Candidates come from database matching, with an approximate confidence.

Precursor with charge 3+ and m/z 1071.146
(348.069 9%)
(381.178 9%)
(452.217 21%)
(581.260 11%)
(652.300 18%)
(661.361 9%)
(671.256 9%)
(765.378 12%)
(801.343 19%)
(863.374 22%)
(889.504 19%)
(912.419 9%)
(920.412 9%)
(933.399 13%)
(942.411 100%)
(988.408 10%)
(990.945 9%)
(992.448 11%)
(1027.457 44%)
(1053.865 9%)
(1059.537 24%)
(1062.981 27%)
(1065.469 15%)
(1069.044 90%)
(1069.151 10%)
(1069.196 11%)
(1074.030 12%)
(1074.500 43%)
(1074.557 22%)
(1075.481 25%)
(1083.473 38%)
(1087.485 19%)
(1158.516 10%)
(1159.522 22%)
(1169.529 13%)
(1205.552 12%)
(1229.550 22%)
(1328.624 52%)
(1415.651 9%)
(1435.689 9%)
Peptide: EVEDSELADVAAVSAGNNDEIGNM[Oxidation]IAEAM[Oxidation]SK - almost certain
Modifications: oxidation on M24 and oxidation on M29
Calculated monoisotopic mass: 3210.4180 Da
Bond coverage: 15 of 30
Source protein: Chaperonin 60 subunit beta 1, chloroplastic (CPN60B1, P21240)
Taxon: Arabidopsis thaliana
Observed mass: 3210.416 Da
Order not fixed by the main ion series: E1-L7, A8-D9, G16-I21, G22-N23, M29-K31
Marked peaks:
942.411 y18^2
1328.624 b13
1027.457 y20^2
1083.473 y10
1062.981 y21^2
863.374 y16^2
1229.550 b12
452.217 y4
1087.485 b10
652.300 y6
1065.469 prec-NH3^3
933.399 y18-H2O^2
1205.552 y24^2
765.378 y7
581.260 y5
988.408 b9
1158.516 b11
912.419 y8
381.178 y3
1415.651 b14
671.256 b6-H2O

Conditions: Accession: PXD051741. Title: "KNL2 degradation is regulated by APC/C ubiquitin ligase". The sample is from Arabidopsis thaliana. The sample: extract: IgG bead affinity purification, in-gel tryptic digest. Cleaved with trypsin. Spectrometer: maXis.